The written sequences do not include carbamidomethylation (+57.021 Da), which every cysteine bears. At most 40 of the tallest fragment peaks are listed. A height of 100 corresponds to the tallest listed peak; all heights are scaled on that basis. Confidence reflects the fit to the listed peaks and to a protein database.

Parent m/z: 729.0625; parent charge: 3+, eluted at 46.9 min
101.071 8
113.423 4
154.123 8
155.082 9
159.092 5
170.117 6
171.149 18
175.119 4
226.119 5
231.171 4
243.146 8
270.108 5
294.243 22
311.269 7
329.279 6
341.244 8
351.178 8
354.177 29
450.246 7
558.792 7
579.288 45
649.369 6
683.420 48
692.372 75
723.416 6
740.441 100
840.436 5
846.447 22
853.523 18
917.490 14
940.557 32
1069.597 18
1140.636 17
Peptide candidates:
#1 (carb)-GIHVEIPGAQAESLGPLQVAR: probable
Modified residues: carbamylation on the N-terminus; Chemical formula: C95H157N29O30; Theoretical neutral mass: 2184.1651 Da; Mass error: +0.3 ppm; Bonds covered: 13 of 20; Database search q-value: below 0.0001; Precursor neutral mass: 2184.166 Da; Order taken from the database: G1-H3, P7-G8, P16-A20
Fragment assignments: y7 at 740.441; b6 at 692.372; y6 at 683.420; b5 at 579.288; y9 at 940.557; int. PGAQ at 354.177; b8 at 846.447; y8 at 853.523; y10 at 1069.597; y11 at 1140.636; b9 at 917.490; int. PG at 155.082; Imm-Q at 101.071; b3 at 351.178; b4 at 450.246; b11^2 at 558.792; y7-NH3 at 723.416; int. PGA at 226.119; y1 at 175.119

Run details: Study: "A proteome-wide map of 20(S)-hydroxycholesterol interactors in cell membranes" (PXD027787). The biological source of the sample is Mus musculus. Biotinylated probe pulldowns from NIH3T3 cell lysates; on-bead reduction, alkylation and trypsin digestion; C18 stage-tip desalting; TMT6/TMT10 labelling or label-free; Orbitrap Eclipse with real-time search and Q Exactive HF. The sample: strain: NIH3T3; material: cell lysate; extract: biotinylated 20(S)-hydroxycholesterol probe pulldown. The protease used was trypsin. Acquired with HCD fragmentation.